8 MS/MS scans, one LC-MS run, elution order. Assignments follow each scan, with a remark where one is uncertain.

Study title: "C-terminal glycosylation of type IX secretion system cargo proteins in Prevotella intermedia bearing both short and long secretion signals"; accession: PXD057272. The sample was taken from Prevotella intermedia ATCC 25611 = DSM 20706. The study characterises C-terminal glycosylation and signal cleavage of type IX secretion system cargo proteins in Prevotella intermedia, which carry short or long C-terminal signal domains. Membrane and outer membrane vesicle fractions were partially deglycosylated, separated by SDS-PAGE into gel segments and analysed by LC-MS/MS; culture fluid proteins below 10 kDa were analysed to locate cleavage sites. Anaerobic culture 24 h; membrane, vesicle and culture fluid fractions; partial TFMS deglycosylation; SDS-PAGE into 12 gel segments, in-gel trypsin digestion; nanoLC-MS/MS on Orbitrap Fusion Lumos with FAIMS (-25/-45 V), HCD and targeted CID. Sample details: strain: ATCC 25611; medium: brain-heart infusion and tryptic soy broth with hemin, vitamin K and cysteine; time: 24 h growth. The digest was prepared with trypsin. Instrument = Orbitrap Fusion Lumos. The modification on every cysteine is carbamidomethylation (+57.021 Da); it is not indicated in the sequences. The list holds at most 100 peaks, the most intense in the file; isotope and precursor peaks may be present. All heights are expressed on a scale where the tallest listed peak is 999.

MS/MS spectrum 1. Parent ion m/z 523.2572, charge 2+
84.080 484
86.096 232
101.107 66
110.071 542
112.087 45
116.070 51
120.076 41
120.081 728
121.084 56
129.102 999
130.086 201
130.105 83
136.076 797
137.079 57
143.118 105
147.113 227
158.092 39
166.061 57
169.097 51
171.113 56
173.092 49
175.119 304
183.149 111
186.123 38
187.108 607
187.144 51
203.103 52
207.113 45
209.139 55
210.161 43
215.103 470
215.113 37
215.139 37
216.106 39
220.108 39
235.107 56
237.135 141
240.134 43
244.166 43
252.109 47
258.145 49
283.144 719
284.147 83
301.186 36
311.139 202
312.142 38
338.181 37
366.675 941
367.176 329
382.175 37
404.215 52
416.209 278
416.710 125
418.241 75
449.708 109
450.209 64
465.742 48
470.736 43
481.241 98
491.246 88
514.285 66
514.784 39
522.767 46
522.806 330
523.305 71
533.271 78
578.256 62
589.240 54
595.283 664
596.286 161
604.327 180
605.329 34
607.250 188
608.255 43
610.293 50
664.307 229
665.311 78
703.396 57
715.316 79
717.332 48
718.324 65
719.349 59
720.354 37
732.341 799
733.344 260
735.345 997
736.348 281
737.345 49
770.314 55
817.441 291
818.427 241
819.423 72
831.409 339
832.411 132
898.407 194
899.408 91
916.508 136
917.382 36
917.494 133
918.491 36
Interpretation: DVVHNE(+14.02)YR
Match confidence: 90%
Modifications: methylation on E6; Calculated monoisotopic mass: 1044.4989 Da; Precursor error: +0.9 ppm; Cleavages seen: 7 of 7
Peak identities: 110.07 [H immonium], 112.09 [R-NH3 immonium], 136.08 [Y immonium], 137.08 [Y immonium isotope], 158.09 [y1-NH3+], 175.12 [y1+], 187.11 [a2+], 209.14 [VH-CO internal], 215.10 [b2+], 216.11 [b2+ isotope], 237.14 [VH internal], 252.11 [HN internal], 338.18 [y2+], 366.68 [y5++], 367.18 [y5++ isotope], 416.21 [y6++], 416.71 [y6++ isotope], 465.74 [y7++], 481.24 [y3+], 578.26 [y4-NH3+], 595.28 [y4+], 596.29 [y4+ isotope], 715.32 [y5-NH3+], 732.34 [y5+], 733.34 [y5+ isotope], 831.41 [y6+], 832.41 [y6+ isotope]

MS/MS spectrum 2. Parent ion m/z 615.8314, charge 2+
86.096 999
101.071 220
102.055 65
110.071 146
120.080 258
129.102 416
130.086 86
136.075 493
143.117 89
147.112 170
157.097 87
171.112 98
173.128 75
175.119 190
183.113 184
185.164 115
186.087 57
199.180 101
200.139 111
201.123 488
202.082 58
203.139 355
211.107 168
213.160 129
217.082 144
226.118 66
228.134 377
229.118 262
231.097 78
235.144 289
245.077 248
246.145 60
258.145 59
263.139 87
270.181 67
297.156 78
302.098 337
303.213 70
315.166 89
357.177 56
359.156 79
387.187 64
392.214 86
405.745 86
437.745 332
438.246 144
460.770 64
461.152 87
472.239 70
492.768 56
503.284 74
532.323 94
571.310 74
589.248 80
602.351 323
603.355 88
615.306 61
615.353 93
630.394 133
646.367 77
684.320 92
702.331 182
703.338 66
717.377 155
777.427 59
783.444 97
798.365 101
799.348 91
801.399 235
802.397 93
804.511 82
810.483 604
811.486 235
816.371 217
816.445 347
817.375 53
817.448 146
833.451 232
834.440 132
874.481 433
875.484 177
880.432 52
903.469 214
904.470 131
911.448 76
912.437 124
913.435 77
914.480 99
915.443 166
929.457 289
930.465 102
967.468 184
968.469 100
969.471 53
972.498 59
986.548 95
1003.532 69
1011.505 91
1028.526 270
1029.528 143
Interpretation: INSE(+14.02)DDKIVLA
Match confidence: 85%
Alternative assignments: INSED(+14.02)DKIVLA (5%)
Modifications: methylation on E4; Calculated monoisotopic mass: 1229.6503 Da; Precursor error: -1.7 ppm; Cleavages seen: 6 of 10
Peak identities, taking the likeliest candidate: 86.10 [L/I immonium], 200.14 [a2+], 203.14 [y2+], 211.11 [b2-NH3+], 228.13 [b2+], 297.16 [b3-H2O+], 315.17 [b3+], 359.16 [DDK internal], 461.15 [SE(+14.02)DD internal], 472.24 [DDKI internal], 571.31 [b10++], 798.37 [b7-H2O+], 799.35 [b7-NH3+], 816.37 [b7+], 817.38 [b7+ isotope], 911.45 [b8-H2O+], 912.44 [b8-NH3+], 913.44 [b8-NH3+ isotope], 929.46 [b8+], 930.47 [b8+ isotope], 1003.53 [y9+], 1011.51 [b9-NH3+], 1028.53 [b9+], 1029.53 [b9+ isotope]

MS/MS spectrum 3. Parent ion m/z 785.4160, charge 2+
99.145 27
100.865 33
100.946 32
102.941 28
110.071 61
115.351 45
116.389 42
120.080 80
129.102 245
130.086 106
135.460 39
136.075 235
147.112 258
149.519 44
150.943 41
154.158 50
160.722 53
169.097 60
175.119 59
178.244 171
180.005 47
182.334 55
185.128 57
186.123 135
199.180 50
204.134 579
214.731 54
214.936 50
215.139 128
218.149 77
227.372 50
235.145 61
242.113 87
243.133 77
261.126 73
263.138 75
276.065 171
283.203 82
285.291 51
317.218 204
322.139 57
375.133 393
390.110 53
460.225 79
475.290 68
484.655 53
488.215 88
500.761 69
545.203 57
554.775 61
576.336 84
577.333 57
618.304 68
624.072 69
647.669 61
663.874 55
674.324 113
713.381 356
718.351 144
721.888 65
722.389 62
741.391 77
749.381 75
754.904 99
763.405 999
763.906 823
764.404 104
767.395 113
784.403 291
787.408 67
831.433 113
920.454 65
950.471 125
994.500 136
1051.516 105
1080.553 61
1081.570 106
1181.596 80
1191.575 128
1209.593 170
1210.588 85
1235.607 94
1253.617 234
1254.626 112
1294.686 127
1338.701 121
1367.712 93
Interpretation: (+26.02)-TYGRVDIYTGTLGK
Match confidence: 80%
Peak identities: 129.10 [y1-H2O+], 130.09 [y1-NH3+], 136.08 [Y immonium], 147.11 [y1+], 186.12 [y2-H2O+], 204.13 [y2+], 263.14 [a2+], 317.22 [y3+], 322.14 [YTG internal], 475.29 [y5+], 576.34 [y6+], 618.30 [b11-H2O++], 718.35 [b6+], 721.89 [y13++], 722.39 [y13++ isotope], 831.43 [b7+], 994.50 [b8+], 1235.61 [b11-H2O+], 1253.62 [b11+], 1254.63 [b11+ isotope]

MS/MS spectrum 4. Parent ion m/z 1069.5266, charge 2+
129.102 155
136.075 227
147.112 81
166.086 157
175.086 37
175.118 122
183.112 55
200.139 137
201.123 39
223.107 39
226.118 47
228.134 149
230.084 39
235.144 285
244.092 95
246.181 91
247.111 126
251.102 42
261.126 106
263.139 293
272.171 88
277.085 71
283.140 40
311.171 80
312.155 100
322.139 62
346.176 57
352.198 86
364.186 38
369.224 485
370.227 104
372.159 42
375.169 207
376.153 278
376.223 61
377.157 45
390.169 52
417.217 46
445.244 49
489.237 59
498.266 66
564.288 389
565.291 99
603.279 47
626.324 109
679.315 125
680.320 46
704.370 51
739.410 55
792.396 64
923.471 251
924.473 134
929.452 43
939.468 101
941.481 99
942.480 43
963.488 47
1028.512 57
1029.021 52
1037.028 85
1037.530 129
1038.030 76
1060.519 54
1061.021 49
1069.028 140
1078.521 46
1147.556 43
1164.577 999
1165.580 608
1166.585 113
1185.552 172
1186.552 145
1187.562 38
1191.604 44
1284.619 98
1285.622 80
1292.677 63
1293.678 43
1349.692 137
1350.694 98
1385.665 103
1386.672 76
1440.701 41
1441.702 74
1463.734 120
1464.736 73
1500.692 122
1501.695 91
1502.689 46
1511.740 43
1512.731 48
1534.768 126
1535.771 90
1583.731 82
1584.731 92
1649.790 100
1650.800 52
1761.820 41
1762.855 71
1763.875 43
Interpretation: NIM(+15.99)LDANGKPQFIDFQGGR selected as M+1
Match confidence: 99%
Modifications: oxidation on M3; Calculated monoisotopic mass: 2136.0422 Da; Cleavages seen: 14 of 18
Peak identities: 175.12 [y1+], 200.14 [a2+], 228.13 [b2+], 311.17 [b3-CH4SO+], 375.17 [b3+], 376.15 [M(+15.99)LD internal], 377.16 [M(+15.99)LD internal isotope], 417.22 [y4+], 489.24 [IM(+15.99)LD internal], 564.29 [y5+], 565.29 [y5+ isotope], 603.28 [b5+], 679.32 [y6+], 680.32 [y6+ isotope], 792.40 [y7+], 939.47 [y8+], 1037.03 [p-CH4SO++], 1037.53 [p-CH4SO++ isotope], 1038.03 [p-CH4SO++ 2nd isotope], 1060.52 [p-NH3++], 1061.02 [p-NH3++ isotope], 1069.03 [p++], 1147.56 [y10-NH3+], 1164.58 [y10+], 1165.58 [y10+ isotope], 1166.59 [y10+ 2nd isotope], 1292.68 [y11+], 1293.68 [y11+ isotope], 1349.69 [y12+], 1350.69 [y12+ isotope], 1441.70 [b13-NH3+], 1463.73 [y13+], 1464.74 [y13+ isotope], 1534.77 [y14+], 1535.77 [y14+ isotope], 1649.79 [y15+], 1650.80 [y15+ isotope]

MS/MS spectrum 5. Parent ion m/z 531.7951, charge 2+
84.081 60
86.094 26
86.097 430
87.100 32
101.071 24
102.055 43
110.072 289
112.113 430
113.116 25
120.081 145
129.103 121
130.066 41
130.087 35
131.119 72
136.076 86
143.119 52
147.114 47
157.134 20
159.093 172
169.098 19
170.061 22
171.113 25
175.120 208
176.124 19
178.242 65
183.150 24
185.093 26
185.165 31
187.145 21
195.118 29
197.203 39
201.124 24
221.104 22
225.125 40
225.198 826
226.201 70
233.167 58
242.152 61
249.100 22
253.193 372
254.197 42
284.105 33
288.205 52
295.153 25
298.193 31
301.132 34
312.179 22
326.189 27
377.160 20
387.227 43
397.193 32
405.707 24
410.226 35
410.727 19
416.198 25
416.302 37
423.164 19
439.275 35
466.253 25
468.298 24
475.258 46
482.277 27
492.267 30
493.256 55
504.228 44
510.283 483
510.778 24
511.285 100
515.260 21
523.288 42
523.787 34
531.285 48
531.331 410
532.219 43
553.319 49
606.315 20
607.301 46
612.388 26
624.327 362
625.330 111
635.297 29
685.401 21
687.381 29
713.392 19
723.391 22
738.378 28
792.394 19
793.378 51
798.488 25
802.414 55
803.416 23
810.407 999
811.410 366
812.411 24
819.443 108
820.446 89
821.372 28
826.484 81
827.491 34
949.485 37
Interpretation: unassigned

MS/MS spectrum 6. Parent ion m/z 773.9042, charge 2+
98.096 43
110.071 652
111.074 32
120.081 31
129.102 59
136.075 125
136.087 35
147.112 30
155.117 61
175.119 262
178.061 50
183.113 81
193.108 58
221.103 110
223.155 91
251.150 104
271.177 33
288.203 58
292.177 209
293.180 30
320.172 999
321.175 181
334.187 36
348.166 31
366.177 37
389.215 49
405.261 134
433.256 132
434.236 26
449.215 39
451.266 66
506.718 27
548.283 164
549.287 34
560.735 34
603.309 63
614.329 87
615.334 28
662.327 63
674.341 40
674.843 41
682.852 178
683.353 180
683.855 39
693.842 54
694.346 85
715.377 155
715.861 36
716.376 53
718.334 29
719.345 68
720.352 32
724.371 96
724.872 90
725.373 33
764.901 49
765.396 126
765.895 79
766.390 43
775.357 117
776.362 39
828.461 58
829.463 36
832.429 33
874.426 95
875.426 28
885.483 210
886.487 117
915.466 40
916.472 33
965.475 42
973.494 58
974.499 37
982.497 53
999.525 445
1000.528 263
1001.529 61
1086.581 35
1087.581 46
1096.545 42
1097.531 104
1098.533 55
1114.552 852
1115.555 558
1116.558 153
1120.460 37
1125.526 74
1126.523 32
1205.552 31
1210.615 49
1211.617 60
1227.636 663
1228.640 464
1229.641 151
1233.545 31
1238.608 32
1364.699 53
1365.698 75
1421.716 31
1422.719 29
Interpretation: (+26.02)-VGHLDNGLTYYIR
Match confidence: 85%
Modifications: an acetaldehyde adduct on the N-terminus; Calculated monoisotopic mass: 1545.7940 Da; Precursor error: -0.1 ppm; Cleavages seen: 12 of 12
Peak identities: 98.10 [a1+], 110.07 [H immonium], 111.07 [H immonium isotope], 136.08 [Y immonium], 155.12 [a2+], 175.12 [y1+], 183.11 [b2+], 223.16 [HL-CO internal], 251.15 [HL internal], 271.18 [y2-NH3+], 288.20 [y2+], 292.18 [a3+], 293.18 [a3+ isotope], 320.17 [b3+], 321.18 [b3+ isotope], 366.18 [HLD internal], 405.26 [a4+], 433.26 [b4+], 434.24 [y3-NH3+], 451.27 [y3+], 548.28 [b5+], 549.29 [b5+ isotope], 614.33 [y4+], 615.33 [y4+ isotope], 662.33 [b6+], 674.34 [y11-NH3++], 674.84 [y11-NH3++ isotope], 682.85 [y11++], 683.35 [y11++ isotope], 683.86 [y11++ 2nd isotope], 715.38 [y5+], 716.38 [y5+ isotope], 719.35 [b7+], 720.35 [b7+ isotope], 764.90 [p-H2O++], 765.40 [p-NH3++], 765.90 [p-NH3++ isotope], 766.39 [p-NH3++ 2nd isotope], 828.46 [y6+], 829.46 [y6+ isotope], 832.43 [b8+], 885.48 [y7+], 886.49 [y7+ isotope], 915.47 [b9-H2O+], 916.47 [b9-H2O+ isotope], 982.50 [y8-NH3+], 999.53 [y8+], 1000.53 [y8+ isotope], 1001.53 [y8+ 2nd isotope], 1096.55 [b10+], 1097.53 [y9-NH3+], 1098.53 [y9-NH3+ isotope], 1114.55 [y9+], 1115.56 [y9+ isotope], 1116.56 [y9+ 2nd isotope], 1210.62 [y10-NH3+], 1211.62 [y10-NH3+ isotope], 1227.64 [y10+], 1228.64 [y10+ isotope], 1229.64 [y10+ 2nd isotope], 1364.70 [y11+], 1365.70 [y11+ isotope], 1421.72 [y12+], 1422.72 [y12+ isotope]

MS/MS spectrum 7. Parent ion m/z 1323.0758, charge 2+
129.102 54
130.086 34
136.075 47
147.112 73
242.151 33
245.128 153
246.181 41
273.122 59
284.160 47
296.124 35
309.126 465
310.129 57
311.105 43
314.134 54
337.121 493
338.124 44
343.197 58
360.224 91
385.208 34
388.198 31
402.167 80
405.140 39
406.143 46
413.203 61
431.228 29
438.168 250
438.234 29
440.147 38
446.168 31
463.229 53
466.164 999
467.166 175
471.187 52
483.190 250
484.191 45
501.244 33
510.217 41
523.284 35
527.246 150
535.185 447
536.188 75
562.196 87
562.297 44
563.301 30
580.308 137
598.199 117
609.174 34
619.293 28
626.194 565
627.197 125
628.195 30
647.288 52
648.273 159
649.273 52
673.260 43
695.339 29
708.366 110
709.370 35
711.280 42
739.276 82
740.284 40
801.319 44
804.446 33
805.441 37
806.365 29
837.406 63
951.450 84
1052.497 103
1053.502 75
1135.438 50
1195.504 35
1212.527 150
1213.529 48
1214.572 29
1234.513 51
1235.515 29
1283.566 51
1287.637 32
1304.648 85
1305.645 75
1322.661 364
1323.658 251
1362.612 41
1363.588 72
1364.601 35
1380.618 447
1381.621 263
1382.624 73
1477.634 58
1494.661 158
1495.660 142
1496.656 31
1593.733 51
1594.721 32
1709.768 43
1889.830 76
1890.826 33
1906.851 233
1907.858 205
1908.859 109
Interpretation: (+26.02)-M(+15.99)YECLPTDVNPACTNEQGYNVK
Match confidence: 90%
Modifications: an acetaldehyde adduct on the N-terminus and oxidation on M1; Calculated monoisotopic mass: 2644.1244 Da; Precursor error: +4.8 ppm; Cleavages seen: 18 of 21
Peak identities: 129.10 [y1-H2O+], 130.09 [y1-NH3+], 136.08 [Y immonium], 147.11 [y1+], 246.18 [y2+], 273.12 [b2-CH4SO+], 296.12 [PTD-H2O internal], 309.13 [a2+], 310.13 [a2+ isotope], 314.13 [PTD internal], 337.12 [b2+], 338.12 [b2+ isotope], 343.20 [y3-NH3+], 360.22 [y3+], 402.17 [b3-CH4SO+], 413.20 [PTDV internal], 438.17 [a3+], 466.16 [b3+], 467.17 [b3+ isotope], 523.28 [y4+], 527.25 [PTDVN internal], 562.20 [b4-CH4SO+], 580.31 [y5+], 598.20 [a4+], 626.19 [b4+], 627.20 [b4+ isotope], 628.20 [b4+ 2nd isotope], 673.26 [PACTNE internal], 708.37 [y6+], 709.37 [y6+ isotope], 711.28 [a5+], 739.28 [b5+], 740.28 [b5+ isotope], 837.41 [y7+], 951.45 [y8+], 1052.50 [y9+], 1053.50 [y9+ isotope], 1195.50 [y10-NH3+], 1212.53 [y10+], 1213.53 [y10+ isotope], 1283.57 [y11+], 1362.61 [y12-H2O+], 1363.59 [y12-NH3+], 1364.60 [y12-NH3+ isotope], 1380.62 [y12+], 1381.62 [y12+ isotope], 1382.62 [y12+ 2nd isotope], 1477.63 [y13-NH3+], 1494.66 [y13+], 1495.66 [y13+ isotope], 1496.66 [y13+ 2nd isotope], 1593.73 [y14+], 1889.83 [y17-NH3+], 1890.83 [y17-NH3+ isotope], 1906.85 [y17+], 1907.86 [y17+ isotope], 1908.86 [y17+ 2nd isotope]

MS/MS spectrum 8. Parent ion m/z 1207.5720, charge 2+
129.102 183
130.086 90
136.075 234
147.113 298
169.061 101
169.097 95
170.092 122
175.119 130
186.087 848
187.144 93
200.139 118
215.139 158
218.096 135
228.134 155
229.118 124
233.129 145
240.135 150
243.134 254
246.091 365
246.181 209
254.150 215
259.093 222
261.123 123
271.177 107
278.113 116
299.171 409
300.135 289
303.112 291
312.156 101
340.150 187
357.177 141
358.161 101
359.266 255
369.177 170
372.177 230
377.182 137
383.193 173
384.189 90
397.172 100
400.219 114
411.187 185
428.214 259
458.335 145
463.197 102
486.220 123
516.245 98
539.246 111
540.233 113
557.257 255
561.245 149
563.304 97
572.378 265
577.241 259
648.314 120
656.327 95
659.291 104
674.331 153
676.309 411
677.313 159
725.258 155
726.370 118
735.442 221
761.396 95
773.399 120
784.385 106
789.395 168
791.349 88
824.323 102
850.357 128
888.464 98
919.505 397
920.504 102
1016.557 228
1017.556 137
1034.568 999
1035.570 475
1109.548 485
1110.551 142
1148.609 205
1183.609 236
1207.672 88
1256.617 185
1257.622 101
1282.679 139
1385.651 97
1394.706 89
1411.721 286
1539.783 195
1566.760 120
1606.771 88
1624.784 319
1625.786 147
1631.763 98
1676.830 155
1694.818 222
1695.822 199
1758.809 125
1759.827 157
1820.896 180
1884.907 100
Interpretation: ANIEEVGAGDM(+15.99)YNPW(+15.99)YNVLVK
Match confidence: 65%
Alternative assignments: ANIEEVGAGDM(+15.99)YNP(+15.99)WYNVLVK (5%)
Peak identities, taking the likeliest candidate: 129.10 [y1-H2O+], 130.09 [y1-NH3+], 136.08 [Y immonium], 147.11 [y1+], 169.06 [b2-NH3+], 186.09 [b2+], 228.13 [VGA internal], 246.18 [y2+], 271.18 [a3+], 299.17 [b3+], 340.15 [EEV-H2O internal], 357.18 [NIE internal], 358.16 [EEV internal], 359.27 [y3+], 372.18 [IEE internal], 377.18 [YNV internal], 400.22 [a4+], 411.19 [b4-NH3+], 428.21 [b4+], 458.34 [y4+], 463.20 [PW(+15.99)Y internal], 486.22 [NIEE internal], 539.25 [b5-H2O+], 540.23 [b5-NH3+], 557.26 [b5+], 572.38 [y5+], 577.24 [YNPW(+15.99) internal], 656.33 [b6+], 676.31 [PW(+15.99)YNV internal], 677.31 [PW(+15.99)YNV internal isotope], 735.44 [y6+], 784.39 [b8+], 789.40 [PW(+15.99)YNVL internal], 1034.57 [y8+], 1035.57 [y8+ isotope], 1148.61 [y9+], 1394.71 [y11-CH4SO+], 1566.76 [y13-CH4SO+], 1694.82 [y15-CH4SO+], 1695.82 [y15-CH4SO+ isotope], 1758.81 [y15+], 1759.83 [y15+ isotope]